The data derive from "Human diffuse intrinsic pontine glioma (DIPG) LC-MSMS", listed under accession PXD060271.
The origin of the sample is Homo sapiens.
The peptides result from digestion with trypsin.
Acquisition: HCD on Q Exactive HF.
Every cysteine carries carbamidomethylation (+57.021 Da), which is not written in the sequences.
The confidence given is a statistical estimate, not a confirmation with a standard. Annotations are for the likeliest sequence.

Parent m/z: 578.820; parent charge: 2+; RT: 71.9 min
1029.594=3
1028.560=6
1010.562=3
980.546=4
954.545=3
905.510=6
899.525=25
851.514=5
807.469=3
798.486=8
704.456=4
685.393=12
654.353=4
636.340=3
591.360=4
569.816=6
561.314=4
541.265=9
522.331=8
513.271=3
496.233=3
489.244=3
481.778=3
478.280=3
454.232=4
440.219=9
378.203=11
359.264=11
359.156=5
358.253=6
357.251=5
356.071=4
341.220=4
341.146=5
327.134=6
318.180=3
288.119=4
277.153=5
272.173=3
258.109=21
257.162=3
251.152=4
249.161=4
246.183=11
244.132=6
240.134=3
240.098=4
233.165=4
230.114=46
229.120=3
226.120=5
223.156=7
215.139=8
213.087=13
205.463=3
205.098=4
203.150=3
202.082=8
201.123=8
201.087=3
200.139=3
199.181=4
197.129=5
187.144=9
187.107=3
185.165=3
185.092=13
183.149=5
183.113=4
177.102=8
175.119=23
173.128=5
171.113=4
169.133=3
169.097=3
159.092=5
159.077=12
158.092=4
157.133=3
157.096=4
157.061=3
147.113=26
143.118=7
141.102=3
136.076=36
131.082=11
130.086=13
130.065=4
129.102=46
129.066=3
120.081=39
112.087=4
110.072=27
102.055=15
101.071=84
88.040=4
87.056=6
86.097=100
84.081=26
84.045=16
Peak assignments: E-H2O immonium (84.045), K-NH3 immonium (84.081), L/I immonium (86.097), a2 (101.071), E immonium (102.055), b2 (129.066), y1-H2O (129.102), y1-NH3 (130.086), Y immonium (136.076), y1 (147.113), b3 (230.114), b4-H2O (341.146), b4 (359.156), y3 (359.264), internal-LYY (440.219), b5-H2O (454.232), y4 (522.331), parent-H2O++ (569.816), y5 (685.393), y8-H2O (1010.562), y8 (1028.560)
Sequences that fit:
#1 GATELYYVLK	99%
Molecular formula: C55H85N11O16 | Share of listed intensity explained: 49% | Bond coverage: 7 of 9 | Protein's organism: Homo sapiens | Neutral mass: 1155.625 Da | Cleavage: one end was not made by the enzyme | Order not shown by the fragments: G1-A2, V8-L9